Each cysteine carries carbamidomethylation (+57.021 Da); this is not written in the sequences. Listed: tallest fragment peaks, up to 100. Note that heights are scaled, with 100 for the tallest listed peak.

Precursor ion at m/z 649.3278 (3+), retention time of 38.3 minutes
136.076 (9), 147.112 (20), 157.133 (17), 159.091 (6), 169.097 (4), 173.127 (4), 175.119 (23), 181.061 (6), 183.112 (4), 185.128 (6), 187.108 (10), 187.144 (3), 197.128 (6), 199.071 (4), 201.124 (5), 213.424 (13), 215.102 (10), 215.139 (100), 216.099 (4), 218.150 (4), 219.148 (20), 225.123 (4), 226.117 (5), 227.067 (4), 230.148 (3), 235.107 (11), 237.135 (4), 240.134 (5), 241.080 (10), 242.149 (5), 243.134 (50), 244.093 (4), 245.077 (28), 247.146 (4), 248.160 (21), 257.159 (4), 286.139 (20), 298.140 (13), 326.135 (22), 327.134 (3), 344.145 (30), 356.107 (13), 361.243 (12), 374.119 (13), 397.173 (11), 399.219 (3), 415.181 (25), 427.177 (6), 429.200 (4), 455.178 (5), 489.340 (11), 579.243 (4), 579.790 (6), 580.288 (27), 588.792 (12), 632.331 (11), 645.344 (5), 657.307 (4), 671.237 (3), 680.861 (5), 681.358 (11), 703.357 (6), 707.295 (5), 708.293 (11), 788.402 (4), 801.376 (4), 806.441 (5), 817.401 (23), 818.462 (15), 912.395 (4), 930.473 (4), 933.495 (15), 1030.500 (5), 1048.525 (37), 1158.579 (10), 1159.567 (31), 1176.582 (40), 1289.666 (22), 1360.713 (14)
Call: LEEDVAIQDDSNQKLTK (99%)
PTMs: none | Molecular formula: C81H136N22O33 | Explained intensity: 70% | Bond coverage: 11 of 16 | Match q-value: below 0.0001 | Source protein: Myosin motor domain-containing protein (DPMN_026642, A0A9D4RDQ0) | Position in protein: 876-892
Peaks accounted for: a2 at 215.139, b2 at 243.134, y10 at 1176.582, y9 at 1048.525, y10-NH3 at 1159.567, int EDV at 344.145, int ED at 245.077, y10-NH3 2+ at 580.288, int EDVA at 415.181, int EDV-H2O at 326.135, y11 at 1289.666, y2 at 248.160, y1 at 147.112, int DVA at 286.139, int AI-CO at 157.133, y8 at 933.495, y7 at 818.462, y12 at 1360.713, int EED at 374.119, int EED-H2O at 356.107, y3 at 361.243, y10 2+ at 588.792, y4 at 489.340, int DV-CO at 187.108, y10-H2O at 1158.579, int DV at 215.102, int AI at 185.128, y10-H2O 2+ at 579.790, y11 2+ at 645.344, int IQ at 242.149, y9-H2O at 1030.500, y12 2+ at 680.861, int QD-CO at 216.099, int ED-H2O at 227.067, b2-H2O at 225.123, int QK at 257.159, b6 at 657.307, int QD at 244.093, y2-H2O at 230.148

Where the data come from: Sample origin: Dreissena polymorpha. For digestion, trypsin was used. For these measurements the instrument was Q Exactive HF.